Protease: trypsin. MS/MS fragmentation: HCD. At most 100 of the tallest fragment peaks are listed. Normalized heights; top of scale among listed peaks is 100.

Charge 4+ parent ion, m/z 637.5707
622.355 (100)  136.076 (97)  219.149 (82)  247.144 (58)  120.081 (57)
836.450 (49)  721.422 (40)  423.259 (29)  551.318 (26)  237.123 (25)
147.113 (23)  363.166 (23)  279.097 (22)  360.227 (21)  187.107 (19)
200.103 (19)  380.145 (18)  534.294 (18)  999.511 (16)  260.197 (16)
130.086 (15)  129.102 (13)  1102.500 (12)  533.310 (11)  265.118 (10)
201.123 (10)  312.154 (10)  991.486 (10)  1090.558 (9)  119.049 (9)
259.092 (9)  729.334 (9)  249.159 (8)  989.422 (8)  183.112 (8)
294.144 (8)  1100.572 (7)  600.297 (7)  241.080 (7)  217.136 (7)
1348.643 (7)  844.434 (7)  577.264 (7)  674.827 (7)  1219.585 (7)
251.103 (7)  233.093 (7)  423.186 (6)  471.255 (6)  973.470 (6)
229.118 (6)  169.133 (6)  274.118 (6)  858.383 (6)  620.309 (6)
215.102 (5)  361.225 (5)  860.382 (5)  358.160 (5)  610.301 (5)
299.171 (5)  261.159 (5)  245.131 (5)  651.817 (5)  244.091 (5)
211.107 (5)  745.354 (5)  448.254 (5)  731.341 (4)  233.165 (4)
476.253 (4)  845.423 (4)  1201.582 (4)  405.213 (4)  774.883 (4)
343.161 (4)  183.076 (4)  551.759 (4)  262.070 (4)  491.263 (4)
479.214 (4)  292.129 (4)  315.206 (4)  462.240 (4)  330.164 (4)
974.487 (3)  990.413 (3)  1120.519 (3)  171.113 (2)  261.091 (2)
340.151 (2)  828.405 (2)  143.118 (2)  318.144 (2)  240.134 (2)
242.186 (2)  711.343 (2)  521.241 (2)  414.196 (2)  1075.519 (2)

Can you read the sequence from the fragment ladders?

Converting the precursor at m/z 637.5707 (4+) to neutral mass gives 2546.254 Da.

The y series goes from the C-terminus, and its starting value is water plus a proton (19.018):
y1 147.113: +128.095 = K
y2 260.197: +113.084 = L/I
y3 423.259: +163.062 = Y
y4 551.318: +128.059 = Q
y5 622.355: +71.037 = A
y6 721.422: +99.067 = V
y7 836.450: +115.028 = D
y8 999.511: +163.061 = Y
Mass difference, last y ion to MH+: 1547.75 = a stretch of undetermined residues

b ions read from the N-terminal end; the starting point is a proton (1.007):
b2 247.144: +246.137 = possibly F + V (order not shown)
b3 360.227: +113.083 = L/I
b4 491.263: +131.036 = M
b5 620.309: +129.046 = E
b? 991.486: +371.177 = a stretch of undetermined residues
b? 1090.558: +99.072 = V
b? 1348.643: +258.085 = possibly E + E

Joining the ladders at b 1348.643 and y 999.511: 200.11 = possibly L/I + S, or T + V (order not shown)

These singly charged ions give only part of the sequence: <246.137>LME<371.177>V<258.085><200.11>YDVAQYLK. Each L may be isoleucine.

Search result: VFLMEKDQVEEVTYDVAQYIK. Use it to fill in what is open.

- VF: calculated 246.137, observed 246.137
- KDQ: calculated 371.180, observed 371.177
- EE: calculated 258.085, observed 258.085
- VT: calculated 200.116, observed 200.11
The whole peptide comes to 2546.261 Da, against 2546.254 measured.

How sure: confident, 99%
Peak labels: 120.08 is imm F, 129.10 is y(1)-H2O, 130.09 is y(1)-NH3, 136.08 is imm Y, 143.12 is int. VA-CO, 147.11 is y(1), 171.11 is int. VA, 183.11 is int. VT-H2O, 187.11 is int. DV-CO, 200.10 is int. AQ, 201.12 is int. VT, 211.11 is int. VE-H2O, 215.10 is int. DV, 217.14 is int. LM-CO, 219.15 is a(2), 229.12 is int. VE, 233.09 is int. ME-CO, 233.17 is int. FL-CO, 237.12 is int. TY-CO, 241.08 is int. EE-H2O, 242.19 is y(2)-H2O, 244.09 is int. DQ, 245.13 is int. LM, 247.14 is b(2), 251.10 is int. YD-CO, 259.09 is int. EE, 260.20 is y(2), 261.09 is int. ME, 261.16 is int. FL, 265.12 is int. TY, 279.10 is int. YD, 292.13 is int. QY, 299.17 is int. VAQ, 312.15 is int. EVT-H2O, 330.16 is int. EVT, 340.15 is int. VEE-H2O, 343.16 is int. DQV, 358.16 is int. VEE, 360.23 is b(3), 363.17 is int. AQY, 380.15 is int. TYD, 405.21 is int. QYI, 414.20 is int. DVAQ, 423.26 is y(3), 471.26 is int. KDQV, 476.25 is int. AQYI, 479.21 is int. VTYD, 491.26 is b(4), 521.24 is int. FLME, 533.31 is y(4)-H2O, 534.29 is y(4)-NH3, 551.32 is y(4), 610.30 is b(10) 2+, 620.31 is b(5), 622.36 is y(5), 674.83 is b(11) 2+, 721.42 is y(6), 774.88 is b(13) 2+, 836.45 is y(7), 845.42 is b(7)-H2O, 991.49 is b(8), 999.51 is y(8), 1090.56 is b(9), 1201.58 is b(10)-H2O, 1348.64 is b(11)